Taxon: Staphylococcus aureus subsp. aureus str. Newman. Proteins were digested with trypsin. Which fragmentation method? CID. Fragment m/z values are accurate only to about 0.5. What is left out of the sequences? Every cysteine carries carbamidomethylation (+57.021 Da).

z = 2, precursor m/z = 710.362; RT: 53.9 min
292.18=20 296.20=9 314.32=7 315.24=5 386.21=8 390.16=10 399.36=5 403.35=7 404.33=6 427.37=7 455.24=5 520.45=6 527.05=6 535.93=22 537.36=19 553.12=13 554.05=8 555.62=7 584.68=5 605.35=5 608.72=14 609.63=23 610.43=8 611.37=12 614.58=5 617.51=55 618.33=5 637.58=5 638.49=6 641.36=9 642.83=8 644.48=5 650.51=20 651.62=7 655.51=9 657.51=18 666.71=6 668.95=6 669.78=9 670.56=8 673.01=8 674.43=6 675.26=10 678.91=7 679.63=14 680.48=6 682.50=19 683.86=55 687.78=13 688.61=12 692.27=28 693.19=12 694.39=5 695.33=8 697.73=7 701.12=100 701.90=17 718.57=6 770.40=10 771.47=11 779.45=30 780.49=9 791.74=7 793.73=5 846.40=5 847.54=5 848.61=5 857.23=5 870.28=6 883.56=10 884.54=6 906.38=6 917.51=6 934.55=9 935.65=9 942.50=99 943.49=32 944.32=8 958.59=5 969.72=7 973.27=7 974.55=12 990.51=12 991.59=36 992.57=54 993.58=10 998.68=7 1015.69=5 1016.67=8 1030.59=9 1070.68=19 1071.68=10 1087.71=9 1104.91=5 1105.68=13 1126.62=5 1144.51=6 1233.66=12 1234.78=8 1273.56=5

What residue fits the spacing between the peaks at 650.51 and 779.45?
For a gap of 128.94, the match is glutamate (E), with residue mass 129.04.

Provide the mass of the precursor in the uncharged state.
The calculation (m/z − 1.00728) × 2 returns 1418.709 Da.

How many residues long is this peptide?
Length: 11 residues.

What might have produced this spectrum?
SVYKYEIFNEK (confidence 0.99)

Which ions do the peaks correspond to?
537.36 is y4, 650.51 is y5, 779.45 is y6, 942.50 is y7, 1070.68 is y8, 535.93 is y8(2+), 1233.66 is y9, 617.51 is y9(2+), 641.36 is b5, 770.40 is b6, 883.56 is b7, 1030.59 is b8, 1126.62 is b9-18, 390.16 is y3 or y6(2+), 701.12 is precursor-18(2+), 651.62 is y5 iso1, 780.49 is y6 iso1, 884.54 is b7 iso1, 943.49 is y7 iso1, 1071.68 is y8 iso1, 1234.78 is y9 iso1

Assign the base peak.
Ion precursor-18(2+) is the peak at m/z 701.12: the whole peptide after loss of water.

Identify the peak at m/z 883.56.
Peak m/z 883.56 -> b7: the first 7 residues (SVYKYEI), charge 1+.

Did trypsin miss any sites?
Count: 1. Location: after K4.